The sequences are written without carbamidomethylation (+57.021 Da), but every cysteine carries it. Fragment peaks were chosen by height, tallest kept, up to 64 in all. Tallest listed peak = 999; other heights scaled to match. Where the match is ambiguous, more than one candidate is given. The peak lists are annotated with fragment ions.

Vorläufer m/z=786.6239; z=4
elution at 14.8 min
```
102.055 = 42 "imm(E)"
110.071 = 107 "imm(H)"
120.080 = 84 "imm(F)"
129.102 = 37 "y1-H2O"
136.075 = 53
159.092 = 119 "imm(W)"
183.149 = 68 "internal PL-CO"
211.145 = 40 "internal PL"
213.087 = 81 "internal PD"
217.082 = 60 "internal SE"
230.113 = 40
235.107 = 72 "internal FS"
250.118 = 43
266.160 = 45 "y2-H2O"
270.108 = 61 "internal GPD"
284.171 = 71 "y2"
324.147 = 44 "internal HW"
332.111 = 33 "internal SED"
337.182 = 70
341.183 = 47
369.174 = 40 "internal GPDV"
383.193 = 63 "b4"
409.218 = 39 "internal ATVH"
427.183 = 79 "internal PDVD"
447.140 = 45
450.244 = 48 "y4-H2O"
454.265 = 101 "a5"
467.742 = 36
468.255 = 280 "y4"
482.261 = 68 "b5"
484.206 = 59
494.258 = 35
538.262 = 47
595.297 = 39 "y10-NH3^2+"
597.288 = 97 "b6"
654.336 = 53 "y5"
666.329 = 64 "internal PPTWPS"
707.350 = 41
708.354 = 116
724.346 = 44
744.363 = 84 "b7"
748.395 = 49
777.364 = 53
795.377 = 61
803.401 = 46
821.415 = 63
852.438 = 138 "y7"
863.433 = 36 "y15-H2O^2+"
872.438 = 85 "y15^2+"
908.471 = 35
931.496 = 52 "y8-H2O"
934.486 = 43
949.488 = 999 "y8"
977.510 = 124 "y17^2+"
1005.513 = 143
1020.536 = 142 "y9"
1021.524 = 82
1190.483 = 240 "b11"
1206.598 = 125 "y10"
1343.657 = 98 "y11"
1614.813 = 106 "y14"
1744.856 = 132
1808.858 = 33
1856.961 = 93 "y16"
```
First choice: LGPDVDFSEDDPLEATVHWAPPTWPSHK
Certainty: secure, 99%
Molecular formula: C144H203N35O45
Explained intensity: 75%
Bond coverage: 16 of 27
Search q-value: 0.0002
Order not fixed by the main ion series: L1-D4, S8-D11, A15-V17, P22-T23, P25-S26, H27-K28

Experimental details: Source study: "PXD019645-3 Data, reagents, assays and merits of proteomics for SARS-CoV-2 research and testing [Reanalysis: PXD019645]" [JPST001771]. The sample: material: cells. Proteins were proteolysed with trypsin. Data were collected on Orbitrap Fusion Lumos.